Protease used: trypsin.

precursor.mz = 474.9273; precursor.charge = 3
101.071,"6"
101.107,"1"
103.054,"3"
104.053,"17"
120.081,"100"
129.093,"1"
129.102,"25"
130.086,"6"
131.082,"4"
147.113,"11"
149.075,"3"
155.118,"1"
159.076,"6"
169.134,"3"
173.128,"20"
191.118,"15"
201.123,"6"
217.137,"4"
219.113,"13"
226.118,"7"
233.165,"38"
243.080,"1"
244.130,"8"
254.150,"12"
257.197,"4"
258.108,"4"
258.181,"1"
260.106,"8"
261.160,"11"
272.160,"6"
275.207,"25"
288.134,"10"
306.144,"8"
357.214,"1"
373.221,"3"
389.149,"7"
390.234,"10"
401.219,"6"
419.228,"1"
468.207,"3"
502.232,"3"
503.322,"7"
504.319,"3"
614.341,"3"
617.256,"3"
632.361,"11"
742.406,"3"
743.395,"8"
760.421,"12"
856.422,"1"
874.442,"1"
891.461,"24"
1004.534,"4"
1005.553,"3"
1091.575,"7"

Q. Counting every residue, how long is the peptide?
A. Its length is 12 residues.

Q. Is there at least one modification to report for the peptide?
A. Modifications to report: none.

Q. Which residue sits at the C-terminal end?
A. Lysine [K].

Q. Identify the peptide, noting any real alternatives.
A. IFASIMQEIDKK
Conf.: confident

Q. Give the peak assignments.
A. y(1) = 147.113; y(2) = 275.207; y(3) = 390.234; y(4) = 503.322; y(5) = 632.361; y(6) = 760.421; y(7) = 891.461; y(9) = 1091.575; b(2) = 261.160; b(4) = 419.228; y(1)-H2O = 129.102; y(1)-NH3 = 130.086; y(2)-H2O = 257.197; y(2)-NH3 = 258.181; y(6)-H2O = 742.406; y(6)-NH3 = 743.395; y(7)-NH3 = 874.442; b(4)-H2O = 401.219; a(2) = 233.165; int AS-CO = 131.082; int AS = 159.076; int SI-CO = 173.128; int FA-CO = 191.118; int SI = 201.123; int FA = 219.113; int DK = 244.130; int ASI-H2O = 254.150; int QE = 258.108; int MQ = 260.106; int ASI = 272.160; int FAS-H2O = 288.134; int FAS = 306.144; int IDK = 357.214; int MQE = 389.149; int IMQE = 502.232; Imm-Q = 101.071; Imm-K = 101.107; Imm-M = 104.053; Imm-F = 120.081

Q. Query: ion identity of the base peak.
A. m/z 120.081 is assigned as Imm-F, that is, the immonium ion of phenylalanine.

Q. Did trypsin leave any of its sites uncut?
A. Cleavage was missed after K11, for a total of 1.

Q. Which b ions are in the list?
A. b2 and b4.

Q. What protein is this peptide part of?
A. Neuraminyllactose-binding hemagglutinin (EGM89_01625, A0AB74KN75, Helicobacter pylori), residues 227 to 238.